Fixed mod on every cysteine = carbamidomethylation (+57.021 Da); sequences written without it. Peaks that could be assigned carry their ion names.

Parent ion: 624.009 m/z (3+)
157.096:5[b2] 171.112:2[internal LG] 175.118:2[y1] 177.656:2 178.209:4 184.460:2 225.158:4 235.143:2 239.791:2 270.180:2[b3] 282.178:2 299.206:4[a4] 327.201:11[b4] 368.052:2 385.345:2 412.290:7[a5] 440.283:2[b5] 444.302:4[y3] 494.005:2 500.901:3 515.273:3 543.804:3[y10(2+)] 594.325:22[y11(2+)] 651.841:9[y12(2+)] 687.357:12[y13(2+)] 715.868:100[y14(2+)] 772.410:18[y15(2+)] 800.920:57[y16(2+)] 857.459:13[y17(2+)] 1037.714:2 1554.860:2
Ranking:
1. GVLGIGADTAQATAAELRR (firm, 99%)
Mods: none
Molecular formula: C78H136N26O27
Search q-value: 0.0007
Organism: Mycolicibacterium smegmatis
Precursor neutral mass: 1869.005 Da
Stretches of unproven order: G1-V2, A10-E16, L17-R18

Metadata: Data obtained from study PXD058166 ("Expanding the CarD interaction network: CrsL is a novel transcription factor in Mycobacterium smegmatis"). Sample species: Mycolicibacterium smegmatis. The sample: material: cells; genotype: wild type (untagged); time: exponential phase (6 h); medium: Middlebrook 7H9 with 0.2% glycerol and 0.05% Tween 80; extract: anti-FLAG immunoprecipitation eluate. The enzyme used for digestion was trypsin. Recorded with HCD fragmentation (instrument: Orbitrap Fusion Lumos).